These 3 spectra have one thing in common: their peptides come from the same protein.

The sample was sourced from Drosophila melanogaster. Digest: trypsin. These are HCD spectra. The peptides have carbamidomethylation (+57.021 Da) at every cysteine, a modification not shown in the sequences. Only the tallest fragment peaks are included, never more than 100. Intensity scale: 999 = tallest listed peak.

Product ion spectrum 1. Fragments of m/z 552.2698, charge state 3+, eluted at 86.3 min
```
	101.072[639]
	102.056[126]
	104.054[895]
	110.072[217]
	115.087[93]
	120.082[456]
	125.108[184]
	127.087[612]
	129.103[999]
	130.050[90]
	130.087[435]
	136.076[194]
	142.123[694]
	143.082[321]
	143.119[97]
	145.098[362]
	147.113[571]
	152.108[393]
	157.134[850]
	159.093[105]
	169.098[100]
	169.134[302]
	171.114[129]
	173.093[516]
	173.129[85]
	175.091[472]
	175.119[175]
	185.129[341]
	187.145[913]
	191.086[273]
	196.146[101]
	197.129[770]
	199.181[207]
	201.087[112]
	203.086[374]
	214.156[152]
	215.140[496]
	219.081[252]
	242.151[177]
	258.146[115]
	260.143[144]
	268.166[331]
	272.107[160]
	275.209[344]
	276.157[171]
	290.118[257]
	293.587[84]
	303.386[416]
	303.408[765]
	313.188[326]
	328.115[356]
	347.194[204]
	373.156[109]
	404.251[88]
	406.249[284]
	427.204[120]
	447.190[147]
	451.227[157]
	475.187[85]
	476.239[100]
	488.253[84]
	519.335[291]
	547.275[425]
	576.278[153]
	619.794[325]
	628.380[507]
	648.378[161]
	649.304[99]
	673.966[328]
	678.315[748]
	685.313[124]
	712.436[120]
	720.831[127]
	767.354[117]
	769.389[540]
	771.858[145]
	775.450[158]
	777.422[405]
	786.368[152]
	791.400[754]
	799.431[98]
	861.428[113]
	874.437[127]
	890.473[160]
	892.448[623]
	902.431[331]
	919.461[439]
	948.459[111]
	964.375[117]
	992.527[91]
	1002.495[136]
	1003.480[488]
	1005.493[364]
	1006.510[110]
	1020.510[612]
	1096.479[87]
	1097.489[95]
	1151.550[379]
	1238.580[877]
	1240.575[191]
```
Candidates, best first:
#1 LTAMSMQDEELMKK: confident
Ion assignments: 101.07 imm. Q | 102.06 imm. E | 104.05 imm. M | 129.10 y_1-H2O | 130.09 y_1-NH3 | 147.11 y_1 | 187.15 a_2 | 197.13 b_2-H2O | 215.14 b_2 | 268.17 b_3-H2O | 272.11 internal AMS-H2O | 275.21 y_2 | 290.12 internal AMS | 406.25 y_3 | 519.34 y_4 | 576.28 y_9++ | 619.79 y_10++ | 648.38 y_5 | 685.31 y_11++ | 720.83 y_12++ | 777.42 y_6 | 874.44 y_7-H2O | 892.45 y_7 | 1002.50 y_8-H2O | 1003.48 y_8-NH3 | 1020.51 y_8 | 1151.55 y_9 | 1238.58 y_10

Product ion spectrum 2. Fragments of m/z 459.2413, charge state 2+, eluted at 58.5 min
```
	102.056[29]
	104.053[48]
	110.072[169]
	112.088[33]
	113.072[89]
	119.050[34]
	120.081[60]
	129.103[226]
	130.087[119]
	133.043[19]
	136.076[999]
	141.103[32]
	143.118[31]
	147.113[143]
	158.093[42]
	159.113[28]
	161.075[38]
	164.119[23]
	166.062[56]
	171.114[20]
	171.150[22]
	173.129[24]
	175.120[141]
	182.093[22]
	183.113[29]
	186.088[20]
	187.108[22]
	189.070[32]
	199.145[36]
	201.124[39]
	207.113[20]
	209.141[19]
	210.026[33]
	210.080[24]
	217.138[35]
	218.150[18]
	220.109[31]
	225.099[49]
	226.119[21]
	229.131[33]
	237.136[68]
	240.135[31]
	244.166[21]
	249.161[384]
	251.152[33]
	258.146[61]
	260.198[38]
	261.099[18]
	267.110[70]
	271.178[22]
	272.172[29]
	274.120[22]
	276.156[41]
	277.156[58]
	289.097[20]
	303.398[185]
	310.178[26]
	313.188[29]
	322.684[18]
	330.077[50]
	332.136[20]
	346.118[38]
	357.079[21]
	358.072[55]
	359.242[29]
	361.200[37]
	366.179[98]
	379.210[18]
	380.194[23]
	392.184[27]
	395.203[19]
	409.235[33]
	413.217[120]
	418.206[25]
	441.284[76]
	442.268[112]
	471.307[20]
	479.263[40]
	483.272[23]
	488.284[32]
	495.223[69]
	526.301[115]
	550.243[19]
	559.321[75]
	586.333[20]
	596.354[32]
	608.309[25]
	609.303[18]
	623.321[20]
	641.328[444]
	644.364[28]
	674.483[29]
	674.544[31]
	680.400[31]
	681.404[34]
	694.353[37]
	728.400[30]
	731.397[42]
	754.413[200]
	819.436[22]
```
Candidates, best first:
#1 YLDIHEK: confident
Ion assignments: 102.06 imm. E | 110.07 imm. H | 129.10 y_1-H2O | 130.09 y_1-NH3 | 136.08 imm. Y | 147.11 y_1 | 249.16 a_2 | 251.15 internal IH | 258.15 y_2-H2O | 267.11 internal HE | 276.16 y_2 | 277.16 b_2 | 366.18 internal DIH | 380.19 internal IHE | 392.18 b_3 | 395.20 y_3-H2O | 413.22 y_3 | 479.26 internal LDIH | 495.22 internal DIHE | 526.30 y_4 | 623.32 y_5-H2O | 641.33 y_5 | 754.41 y_6

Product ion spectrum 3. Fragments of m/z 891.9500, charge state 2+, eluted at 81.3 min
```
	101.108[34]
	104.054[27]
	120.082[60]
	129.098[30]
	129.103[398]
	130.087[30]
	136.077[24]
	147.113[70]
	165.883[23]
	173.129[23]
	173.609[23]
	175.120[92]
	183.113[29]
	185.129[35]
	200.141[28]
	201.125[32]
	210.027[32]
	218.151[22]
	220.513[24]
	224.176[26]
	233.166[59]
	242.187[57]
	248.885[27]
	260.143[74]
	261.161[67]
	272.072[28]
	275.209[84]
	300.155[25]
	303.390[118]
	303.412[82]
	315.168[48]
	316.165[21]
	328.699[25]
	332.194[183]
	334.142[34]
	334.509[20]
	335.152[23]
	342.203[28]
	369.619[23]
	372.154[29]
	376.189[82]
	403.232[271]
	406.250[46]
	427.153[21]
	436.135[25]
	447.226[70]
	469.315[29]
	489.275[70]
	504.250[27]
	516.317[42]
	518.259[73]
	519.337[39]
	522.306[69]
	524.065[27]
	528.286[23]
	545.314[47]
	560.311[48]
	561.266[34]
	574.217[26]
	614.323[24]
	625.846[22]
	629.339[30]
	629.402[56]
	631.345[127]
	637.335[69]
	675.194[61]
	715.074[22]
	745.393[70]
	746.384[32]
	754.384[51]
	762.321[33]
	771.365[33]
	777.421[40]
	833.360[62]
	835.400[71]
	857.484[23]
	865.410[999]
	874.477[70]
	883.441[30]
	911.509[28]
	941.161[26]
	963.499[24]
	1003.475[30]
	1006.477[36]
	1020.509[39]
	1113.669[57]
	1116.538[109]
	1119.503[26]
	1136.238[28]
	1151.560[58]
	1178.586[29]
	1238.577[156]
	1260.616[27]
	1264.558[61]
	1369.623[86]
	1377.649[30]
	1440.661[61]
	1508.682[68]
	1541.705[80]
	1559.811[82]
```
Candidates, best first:
#1 KLTAMSMQDEELMKK: confident
Ion assignments: 101.11 a_1 | 104.05 imm. M | 129.10 y_1-H2O | 130.09 y_1-NH3 | 147.11 y_1 | 224.18 b_2-H2O | 242.19 b_2 | 275.21 y_2 | 406.25 y_3 | 519.34 y_4 | 528.29 b_5-NH3 | 545.31 b_5 | 631.35 y_5-NH3 | 771.37 y_13++ | 777.42 y_6 | 883.44 precursor-NH3++ | 1003.48 y_8-NH3 | 1006.48 b_9 | 1020.51 y_8 | 1151.56 y_9 | 1238.58 y_10 | 1264.56 b_11 | 1369.62 y_11 | 1377.65 b_12 | 1440.66 y_12 | 1508.68 b_13 | 1541.71 y_13

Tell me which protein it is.
Mitochondrial import inner membrane translocase subunit Tim10 (Tim10, Q9W2D6).

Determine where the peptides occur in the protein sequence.
YLDIHEK (65-71), KLTAMSMQDEELMKK (75-89), LTAMSMQDEELMKK (76-89).

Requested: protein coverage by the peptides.
Residues covered: 22; residues in the protein: 92; coverage: 24%.